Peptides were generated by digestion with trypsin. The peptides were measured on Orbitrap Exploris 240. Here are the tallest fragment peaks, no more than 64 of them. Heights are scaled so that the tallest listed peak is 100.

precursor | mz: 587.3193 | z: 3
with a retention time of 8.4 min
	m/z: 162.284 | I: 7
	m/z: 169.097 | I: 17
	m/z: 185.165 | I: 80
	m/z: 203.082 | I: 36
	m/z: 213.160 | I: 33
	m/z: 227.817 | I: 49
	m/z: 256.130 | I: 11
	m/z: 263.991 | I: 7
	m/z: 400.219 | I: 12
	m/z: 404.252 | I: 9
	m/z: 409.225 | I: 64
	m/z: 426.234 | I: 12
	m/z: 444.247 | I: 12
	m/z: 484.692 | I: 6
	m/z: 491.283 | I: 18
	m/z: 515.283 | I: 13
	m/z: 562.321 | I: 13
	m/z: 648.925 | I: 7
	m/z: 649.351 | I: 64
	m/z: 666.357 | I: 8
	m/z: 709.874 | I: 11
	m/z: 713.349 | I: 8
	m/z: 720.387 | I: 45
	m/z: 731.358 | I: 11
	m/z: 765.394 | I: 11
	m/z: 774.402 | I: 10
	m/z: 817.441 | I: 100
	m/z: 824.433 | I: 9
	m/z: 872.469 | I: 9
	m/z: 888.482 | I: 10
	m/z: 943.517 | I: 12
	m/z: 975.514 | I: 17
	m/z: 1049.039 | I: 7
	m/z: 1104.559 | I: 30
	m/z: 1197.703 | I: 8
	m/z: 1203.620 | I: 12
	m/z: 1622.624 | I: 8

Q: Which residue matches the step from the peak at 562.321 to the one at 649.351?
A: The observed gap, 87.030, agrees with the residue mass of serine (S), 87.032.

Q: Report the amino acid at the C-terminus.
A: Residue: lysine (K).

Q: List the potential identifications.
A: LVESKVESAPASASSGLK
Est. probability: 0.99

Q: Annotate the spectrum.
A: y9 = 817.441, a2 = 185.165, y9²⁺ = 409.225, y7 = 649.351, y8 = 720.387, b2 = 213.160, y12 = 1104.559, y5 = 491.283, internal AP = 169.097, y11 = 975.514, y6 = 562.321, y13 = 1203.620, b9 = 943.517, y9-H2O²⁺ = 400.219, internal VESK = 444.247, internal SAP = 256.130, y16-H2O²⁺ = 765.394, y15²⁺ = 709.874, y16²⁺ = 774.402, y10 = 888.482, b8 = 872.469, y4 = 404.252, y14²⁺ = 666.357